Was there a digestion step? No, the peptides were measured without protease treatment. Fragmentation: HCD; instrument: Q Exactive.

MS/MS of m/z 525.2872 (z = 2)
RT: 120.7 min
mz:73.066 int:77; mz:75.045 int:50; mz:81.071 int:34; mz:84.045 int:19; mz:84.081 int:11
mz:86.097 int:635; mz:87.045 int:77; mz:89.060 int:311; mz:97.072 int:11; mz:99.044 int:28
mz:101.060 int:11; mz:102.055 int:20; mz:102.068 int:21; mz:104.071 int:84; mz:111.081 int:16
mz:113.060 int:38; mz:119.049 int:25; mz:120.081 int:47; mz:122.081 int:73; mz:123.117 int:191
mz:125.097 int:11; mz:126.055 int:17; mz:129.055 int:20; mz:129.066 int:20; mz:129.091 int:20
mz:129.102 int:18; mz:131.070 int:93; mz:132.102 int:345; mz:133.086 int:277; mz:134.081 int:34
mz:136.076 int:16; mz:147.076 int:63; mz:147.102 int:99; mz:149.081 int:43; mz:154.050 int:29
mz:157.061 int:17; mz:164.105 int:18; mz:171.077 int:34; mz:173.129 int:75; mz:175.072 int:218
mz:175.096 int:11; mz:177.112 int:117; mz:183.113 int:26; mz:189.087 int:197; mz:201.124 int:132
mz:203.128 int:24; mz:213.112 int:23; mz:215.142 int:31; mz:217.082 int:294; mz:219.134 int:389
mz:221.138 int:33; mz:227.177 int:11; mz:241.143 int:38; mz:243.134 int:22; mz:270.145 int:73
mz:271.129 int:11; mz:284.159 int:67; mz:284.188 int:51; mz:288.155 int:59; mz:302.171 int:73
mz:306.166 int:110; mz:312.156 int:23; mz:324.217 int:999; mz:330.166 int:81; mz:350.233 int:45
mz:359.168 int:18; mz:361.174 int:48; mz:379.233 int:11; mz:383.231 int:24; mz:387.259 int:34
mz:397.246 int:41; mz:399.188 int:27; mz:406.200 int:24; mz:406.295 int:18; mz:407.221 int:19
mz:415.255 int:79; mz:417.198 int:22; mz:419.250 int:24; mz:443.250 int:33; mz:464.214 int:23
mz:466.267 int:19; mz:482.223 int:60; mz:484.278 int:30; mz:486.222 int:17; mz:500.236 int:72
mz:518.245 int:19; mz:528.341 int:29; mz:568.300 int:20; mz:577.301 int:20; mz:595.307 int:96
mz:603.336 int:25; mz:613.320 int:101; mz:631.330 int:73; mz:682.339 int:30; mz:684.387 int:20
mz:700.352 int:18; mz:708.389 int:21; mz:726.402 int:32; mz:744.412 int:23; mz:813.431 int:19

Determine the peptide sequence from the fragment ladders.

Precursor: m/z 525.2872; charge: 2+; neutral mass: 1048.560 Da.

y series | from C-terminus | start H2O + H+ (19.018):
y1 132.102: +113.084 = L/I
y2 219.134: +87.032 = S
y3 306.166: +87.032 = S
y4 419.250: +113.084 = L/I
Whole peptide (MH+) minus the last y ion: 630.32 = an unassigned stretch

b ions in order from the N-terminus, measured from a proton (1.007):
b2 217.082: +216.075 = tentatively C + L/I, or D + T, or E + S, order unknown
b3 330.166: +113.084 = L/I
b4 417.198: +87.032 = S
b5 518.245: +101.047 = T
b6 631.330: +113.085 = L/I
b7 744.412: +113.082 = L/I
Between the last b ion and the whole peptide (MH+ - H2O): 287.14 = tentatively M + R, or T + W, order unknown

Result: (216.075 Da)LSTLLSSL, incomplete where a mass is shown. L = Leu or Ile.

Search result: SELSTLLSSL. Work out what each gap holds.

216.075 Da is SE, whose residues add up to 216.075.
The peptide's calculated mass is 1048.565 Da.

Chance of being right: 0.90
Peak annotations:
132.10: y1
219.13: y2
306.17: y3
419.25: y4
217.08: b2
330.17: b3
417.20: b4
518.25: b5
631.33: b6
744.41: b7
201.12: y2-H2O
288.16: y3-H2O
312.16: b3-H2O
399.19: b4-H2O
500.24: b5-H2O
613.32: b6-H2O
726.40: b7-H2O
813.43: b8-H2O
189.09: a2
302.17: a3
603.34: a6
415.26: internal-LSTL
84.05: Imm-E-H2O
86.10: Imm-L/I
102.06: Imm-E